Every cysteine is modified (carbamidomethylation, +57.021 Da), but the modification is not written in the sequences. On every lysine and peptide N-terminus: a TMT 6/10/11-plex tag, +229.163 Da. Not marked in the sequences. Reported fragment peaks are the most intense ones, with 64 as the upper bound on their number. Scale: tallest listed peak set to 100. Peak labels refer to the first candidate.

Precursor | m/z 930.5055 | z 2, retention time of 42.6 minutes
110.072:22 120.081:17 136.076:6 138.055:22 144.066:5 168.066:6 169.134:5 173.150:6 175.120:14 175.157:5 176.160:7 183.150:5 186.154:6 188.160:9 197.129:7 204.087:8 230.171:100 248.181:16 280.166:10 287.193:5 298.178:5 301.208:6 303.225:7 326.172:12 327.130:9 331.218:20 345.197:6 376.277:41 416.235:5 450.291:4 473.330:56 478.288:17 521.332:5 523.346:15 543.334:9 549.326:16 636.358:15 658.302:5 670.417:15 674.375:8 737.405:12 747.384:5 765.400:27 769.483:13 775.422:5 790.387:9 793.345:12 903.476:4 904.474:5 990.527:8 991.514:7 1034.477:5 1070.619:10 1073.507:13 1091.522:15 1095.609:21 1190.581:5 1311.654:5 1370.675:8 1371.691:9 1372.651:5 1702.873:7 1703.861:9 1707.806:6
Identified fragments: 376.277: y1 +K, 523.346: y2 +F, 670.417: y3 +F, 769.483: y4 +V, 1095.609: y7 +PND, 331.218: b1 +T, 478.288: b2 +F, 549.326: b3 +A, 636.358: b4 +S, 765.400: b5 +E, 1091.522: b8 +PND, 747.384: b5-H2O, 1073.507: b8-H2O, 303.225: a1, 450.291: a2, 521.332: a3, 737.405: a5, 327.130: internal PND, 120.081: immonium F, 230.171: tag ion
Call: TFASEPNDVFFK
Est. probability: 99%
PTMs: only the fixed ones
Formula: C82[13C]8H132N16[15N]2O24
Precursor error: +5.0 ppm
Bonds covered: 9 of 11
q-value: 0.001
From protein: Collagen alpha-3(VI) chain (COL6A3, P12111)
Position in protein: 2785-2796
Species: Homo sapiens
Neutral mass: 1858.996 Da
Stretches of unproven order: P6-D8

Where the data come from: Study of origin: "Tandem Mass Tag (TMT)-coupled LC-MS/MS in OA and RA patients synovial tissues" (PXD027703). Sample: Homo sapiens. Conditions of this sample: run type: fraction series; material: synovial tissue; mixed groups: rheumatoid arthritis pools and osteoarthritis pools; extract: high pH reversed-phase peptide fraction. Peptides were generated by digestion with trypsin. MS instrument: Q Exactive | fragmentation: HCD.